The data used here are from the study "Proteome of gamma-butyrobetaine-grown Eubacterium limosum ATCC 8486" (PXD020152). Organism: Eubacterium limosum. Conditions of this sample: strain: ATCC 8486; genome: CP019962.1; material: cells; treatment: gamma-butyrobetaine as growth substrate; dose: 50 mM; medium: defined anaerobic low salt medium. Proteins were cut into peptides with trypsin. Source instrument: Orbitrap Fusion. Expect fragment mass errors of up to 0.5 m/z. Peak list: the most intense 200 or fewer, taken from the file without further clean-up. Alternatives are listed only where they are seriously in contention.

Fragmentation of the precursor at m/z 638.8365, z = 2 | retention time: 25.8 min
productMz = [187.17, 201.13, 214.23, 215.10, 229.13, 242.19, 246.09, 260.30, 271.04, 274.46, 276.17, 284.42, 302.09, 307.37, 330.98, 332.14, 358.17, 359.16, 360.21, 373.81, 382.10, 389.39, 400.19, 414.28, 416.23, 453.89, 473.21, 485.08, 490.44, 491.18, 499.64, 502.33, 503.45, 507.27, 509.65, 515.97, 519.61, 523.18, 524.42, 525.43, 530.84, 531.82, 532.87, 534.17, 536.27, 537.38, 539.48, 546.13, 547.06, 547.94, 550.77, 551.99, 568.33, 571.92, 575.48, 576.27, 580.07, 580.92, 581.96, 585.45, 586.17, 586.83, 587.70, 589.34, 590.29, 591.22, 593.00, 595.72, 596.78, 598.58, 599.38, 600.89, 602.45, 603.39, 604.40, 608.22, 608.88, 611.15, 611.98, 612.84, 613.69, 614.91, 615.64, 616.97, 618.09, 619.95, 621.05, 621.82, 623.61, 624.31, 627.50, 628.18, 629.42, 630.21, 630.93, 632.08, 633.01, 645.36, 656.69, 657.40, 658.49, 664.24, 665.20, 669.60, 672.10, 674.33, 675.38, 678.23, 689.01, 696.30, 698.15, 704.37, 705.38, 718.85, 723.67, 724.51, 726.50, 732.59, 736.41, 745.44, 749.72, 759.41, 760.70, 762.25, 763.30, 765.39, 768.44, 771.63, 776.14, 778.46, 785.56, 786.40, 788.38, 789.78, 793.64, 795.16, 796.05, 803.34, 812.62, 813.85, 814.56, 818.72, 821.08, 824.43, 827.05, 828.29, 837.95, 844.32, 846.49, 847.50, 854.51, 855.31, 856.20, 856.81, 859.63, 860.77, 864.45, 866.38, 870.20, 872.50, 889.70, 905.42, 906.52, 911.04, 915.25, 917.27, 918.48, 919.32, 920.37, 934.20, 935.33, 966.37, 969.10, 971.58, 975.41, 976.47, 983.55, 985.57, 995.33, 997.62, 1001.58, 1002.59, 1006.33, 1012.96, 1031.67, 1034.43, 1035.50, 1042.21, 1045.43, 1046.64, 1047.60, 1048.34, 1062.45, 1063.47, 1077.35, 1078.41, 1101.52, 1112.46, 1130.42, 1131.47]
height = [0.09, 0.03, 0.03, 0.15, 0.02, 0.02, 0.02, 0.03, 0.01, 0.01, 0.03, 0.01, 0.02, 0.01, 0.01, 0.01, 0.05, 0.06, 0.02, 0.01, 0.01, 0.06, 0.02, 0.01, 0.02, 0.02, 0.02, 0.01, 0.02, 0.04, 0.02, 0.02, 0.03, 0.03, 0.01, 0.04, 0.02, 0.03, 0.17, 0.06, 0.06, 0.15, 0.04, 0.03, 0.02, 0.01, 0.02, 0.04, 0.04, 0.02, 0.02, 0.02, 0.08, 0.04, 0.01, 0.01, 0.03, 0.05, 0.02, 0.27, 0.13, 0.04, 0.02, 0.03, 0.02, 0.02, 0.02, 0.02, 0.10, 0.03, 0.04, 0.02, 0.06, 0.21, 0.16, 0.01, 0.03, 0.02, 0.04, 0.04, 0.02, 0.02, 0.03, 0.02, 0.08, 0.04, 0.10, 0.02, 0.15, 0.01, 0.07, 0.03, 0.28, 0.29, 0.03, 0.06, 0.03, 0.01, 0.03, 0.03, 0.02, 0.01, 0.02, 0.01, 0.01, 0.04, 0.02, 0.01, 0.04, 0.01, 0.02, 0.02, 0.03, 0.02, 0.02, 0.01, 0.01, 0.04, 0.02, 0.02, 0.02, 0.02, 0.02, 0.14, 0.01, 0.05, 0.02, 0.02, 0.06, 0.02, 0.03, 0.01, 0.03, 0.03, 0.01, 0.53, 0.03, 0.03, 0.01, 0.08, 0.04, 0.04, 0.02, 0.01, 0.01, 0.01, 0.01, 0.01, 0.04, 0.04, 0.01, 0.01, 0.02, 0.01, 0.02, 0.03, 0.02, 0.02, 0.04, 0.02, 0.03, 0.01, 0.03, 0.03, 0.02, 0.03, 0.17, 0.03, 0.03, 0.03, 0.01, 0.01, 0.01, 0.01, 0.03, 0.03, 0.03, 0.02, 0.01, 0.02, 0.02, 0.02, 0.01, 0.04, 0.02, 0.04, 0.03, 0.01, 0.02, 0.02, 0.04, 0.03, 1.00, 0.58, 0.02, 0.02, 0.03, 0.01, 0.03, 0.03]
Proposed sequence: TISENETLLEK 0.99
PTMs: none | Formula: C54H93N13O22 | Theoretical neutral mass: 1275.6558 Da | Precursor mass error: +2.1 ppm | Intensity explained: 30% | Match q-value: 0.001 | Measured neutral mass: 1275.658 Da | Order not fixed by the main ion series: T1-I2, N5-E6, T7-L9, E10-K11
Fragment assignments: 276.17 y(2), 603.39 y(5), 846.49 y(7), 975.41 y(8), 1062.45 y(9), 531.82 y(9)^2, 215.10 b(2), 674.33 b(6), 1001.58 b(9), 585.45 y(5)-18, 586.17 y(5)-17, 983.55 b(9)-18, 187.17 a(2), 675.38 b(6) iso1, 976.47 y(8) iso1, 1002.59 b(9) iso1, 1063.47 y(9) iso1